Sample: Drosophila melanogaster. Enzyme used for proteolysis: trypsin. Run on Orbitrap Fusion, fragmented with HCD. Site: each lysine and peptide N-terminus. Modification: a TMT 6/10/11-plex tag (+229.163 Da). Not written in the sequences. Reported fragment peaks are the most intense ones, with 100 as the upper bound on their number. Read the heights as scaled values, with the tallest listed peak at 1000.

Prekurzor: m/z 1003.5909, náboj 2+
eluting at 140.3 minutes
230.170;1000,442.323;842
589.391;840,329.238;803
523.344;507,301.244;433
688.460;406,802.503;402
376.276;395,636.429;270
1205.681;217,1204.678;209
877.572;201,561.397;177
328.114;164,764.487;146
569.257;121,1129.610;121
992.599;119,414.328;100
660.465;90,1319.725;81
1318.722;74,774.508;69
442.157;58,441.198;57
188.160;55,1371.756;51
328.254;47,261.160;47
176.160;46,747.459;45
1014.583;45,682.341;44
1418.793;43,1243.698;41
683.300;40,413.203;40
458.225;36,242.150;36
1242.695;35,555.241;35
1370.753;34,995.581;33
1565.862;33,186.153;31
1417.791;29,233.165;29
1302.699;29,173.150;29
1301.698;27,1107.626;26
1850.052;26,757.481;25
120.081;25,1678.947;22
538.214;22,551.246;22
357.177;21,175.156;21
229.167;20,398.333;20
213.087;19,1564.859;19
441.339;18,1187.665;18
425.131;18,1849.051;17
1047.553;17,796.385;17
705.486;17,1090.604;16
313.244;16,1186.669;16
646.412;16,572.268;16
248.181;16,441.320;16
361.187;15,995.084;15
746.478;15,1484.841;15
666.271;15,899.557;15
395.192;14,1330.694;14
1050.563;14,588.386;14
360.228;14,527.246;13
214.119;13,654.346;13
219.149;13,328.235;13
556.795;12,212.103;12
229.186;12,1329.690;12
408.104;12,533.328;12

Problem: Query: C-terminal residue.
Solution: The residue is lysine (K).

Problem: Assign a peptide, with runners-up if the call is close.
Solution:
- VLFVNPDDLQIFK, 99%

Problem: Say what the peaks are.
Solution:
  120.08 imm F
  212.10 internal NP
  213.09 internal PD
  214.12 internal VN
  230.17 intact tag
  233.17 internal LF-CO
  242.15 internal LQ
  261.16 internal LF
  301.24 a1
  328.11 internal PDD
  329.24 b1
  357.18 internal DLQ
  360.23 internal LFV
  361.19 internal FVN
  376.28 y1
  414.33 a2
  441.20 internal PDDL
  442.16 internal NPDD
  442.32 b2
  523.34 y2
  561.40 a3
  569.26 internal PDDLQ
  589.39 b3
  636.43 y3
  660.47 a4
  682.34 internal PDDLQI
  688.46 b4
  746.48 y4-H2O
  747.46 y4-NH3
  764.49 y4
  774.51 a5
  802.50 b5
  877.57 y5
  899.56 b6
  992.60 y6
  995.08 parent-NH3²⁺
  995.58 parent-NH3²⁺ iso1
  1014.58 b7
  1090.60 y7-NH3
  1107.63 y7
  1129.61 b8
  1186.67 y8-H2O
  1187.67 y8-H2O iso1
  1204.68 y8
  1205.68 y8 iso1
  1242.70 b9
  1243.70 b9 iso1
  1301.70 y9-NH3
  1302.70 y9-NH3 iso1
  1318.72 y9
  1319.73 y9 iso1
  1370.75 b10
  1371.76 b10 iso1
  1417.79 y10
  1418.79 y10 iso1
  1564.86 y11
  1565.86 y11 iso1

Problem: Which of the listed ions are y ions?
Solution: y1, y2, y3, y4, y5, y6, y7, y8, y9, y10 and y11.